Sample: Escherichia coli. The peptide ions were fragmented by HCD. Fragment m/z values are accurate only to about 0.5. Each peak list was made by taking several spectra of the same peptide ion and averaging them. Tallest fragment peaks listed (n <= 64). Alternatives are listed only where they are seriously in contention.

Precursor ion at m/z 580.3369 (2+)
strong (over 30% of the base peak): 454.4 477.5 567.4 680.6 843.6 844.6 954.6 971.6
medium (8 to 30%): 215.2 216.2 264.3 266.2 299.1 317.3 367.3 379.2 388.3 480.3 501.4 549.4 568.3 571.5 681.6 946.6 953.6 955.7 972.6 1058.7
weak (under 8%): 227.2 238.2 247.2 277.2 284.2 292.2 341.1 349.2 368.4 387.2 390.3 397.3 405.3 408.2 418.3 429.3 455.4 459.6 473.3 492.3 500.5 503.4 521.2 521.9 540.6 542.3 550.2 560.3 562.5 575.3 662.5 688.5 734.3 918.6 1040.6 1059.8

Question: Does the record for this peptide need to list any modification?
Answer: The answer is yes: a heavy SILAC label on L9.

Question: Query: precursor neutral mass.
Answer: First m/z − 1.00728, then × 2: 1158.659 Da.

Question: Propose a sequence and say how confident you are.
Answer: TSQYLLSTL(+6.02)K (confidence 0.99)

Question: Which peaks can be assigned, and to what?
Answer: 266.2 y2, 299.1 b3-H2O, 317.3 b3, 349.2 y3-H2O, 367.3 y3, 368.4 y3 13C, 454.4 y4, 455.4 y4 13C, 477.5 y8-H2O^2+, 480.3 b4, 549.4 y5-H2O, 567.4 y5, 568.3 y5 13C, 571.5 prec-H2O^2+, 575.3 b5-H2O, 662.5 y6-H2O, 680.6 y6, 681.6 y6 13C, 688.5 b6-H2O, 843.6 y7, 844.6 y7 13C, 953.6 y8-H2O, 954.6 y8-NH3, 955.7 y8-NH3 13C, 971.6 y8, 972.6 y8 13C, 1040.6 y9-H2O, 1058.7 y9, 1059.8 y9 13C

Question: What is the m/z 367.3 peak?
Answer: It is y3 at m/z 367.3: the last 3 residues (TLK), charge 1+.

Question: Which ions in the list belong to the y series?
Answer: y2, y3, y4, y5, y6, y7, y8 and y9.

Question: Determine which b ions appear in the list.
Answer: b3 and b4.

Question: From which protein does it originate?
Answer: Proline--tRNA ligase (proS, P16659), residues 3 to 12.